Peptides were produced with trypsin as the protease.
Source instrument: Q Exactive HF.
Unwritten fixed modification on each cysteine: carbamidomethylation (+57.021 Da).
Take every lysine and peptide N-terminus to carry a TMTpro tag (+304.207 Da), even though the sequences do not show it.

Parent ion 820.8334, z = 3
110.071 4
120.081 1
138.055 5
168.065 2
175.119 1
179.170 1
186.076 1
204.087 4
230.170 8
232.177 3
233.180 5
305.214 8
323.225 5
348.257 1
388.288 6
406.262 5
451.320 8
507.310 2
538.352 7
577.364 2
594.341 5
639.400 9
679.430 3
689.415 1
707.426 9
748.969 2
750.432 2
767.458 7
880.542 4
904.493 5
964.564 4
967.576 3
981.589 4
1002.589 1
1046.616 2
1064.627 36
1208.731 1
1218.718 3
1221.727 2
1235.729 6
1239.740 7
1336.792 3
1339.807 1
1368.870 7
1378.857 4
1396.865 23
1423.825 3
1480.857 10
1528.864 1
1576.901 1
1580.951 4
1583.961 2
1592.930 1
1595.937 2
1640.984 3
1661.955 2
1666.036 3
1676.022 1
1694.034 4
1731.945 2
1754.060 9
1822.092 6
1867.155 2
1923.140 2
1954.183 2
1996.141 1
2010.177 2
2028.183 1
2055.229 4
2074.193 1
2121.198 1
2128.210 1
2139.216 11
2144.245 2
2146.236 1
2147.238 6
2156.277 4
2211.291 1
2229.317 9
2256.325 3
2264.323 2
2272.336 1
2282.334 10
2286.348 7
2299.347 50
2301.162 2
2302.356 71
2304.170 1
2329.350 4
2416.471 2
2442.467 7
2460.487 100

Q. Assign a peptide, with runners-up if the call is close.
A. TTSLLGSKPSLQTSK, very high, 99%

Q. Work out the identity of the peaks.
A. [(305.21, "cleaved tag"), (406.26, "b1"), (451.32, "y1"), (507.31, "b2"), (538.35, "y2"), (577.36, "GSK internal"), (594.34, "b3"), (639.40, "y3"), (679.43, "a4"), (689.42, "b4-H2O"), (707.43, "b4"), (748.97, "y8(2+)"), (750.43, "y4-NH3"), (767.46, "y4"), (880.54, "y5"), (964.56, "b7"), (967.58, "y6"), (1046.62, "y7-H2O"), (1064.63, "y7"), (1368.87, "a8"), (1378.86, "b8-H2O"), (1396.87, "b8"), (1580.95, "b10"), (1583.96, "y9"), (1640.98, "y10"), (1666.04, "a11"), (1676.02, "b11-H2O"), (1694.03, "b11"), (1754.06, "y11"), (1822.09, "b12"), (1867.16, "y12"), (1923.14, "b13"), (1954.18, "y13"), (2010.18, "b14"), (2055.23, "y14"), (2460.49, "parent")]

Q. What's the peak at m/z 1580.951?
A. The peak at m/z 1580.951 belongs to b10, i.e. the first 10 residues (TTSLLGSKPS), charge 1+.

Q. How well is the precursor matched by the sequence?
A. Error +0.1 ppm vs. calculated m/z 820.8333.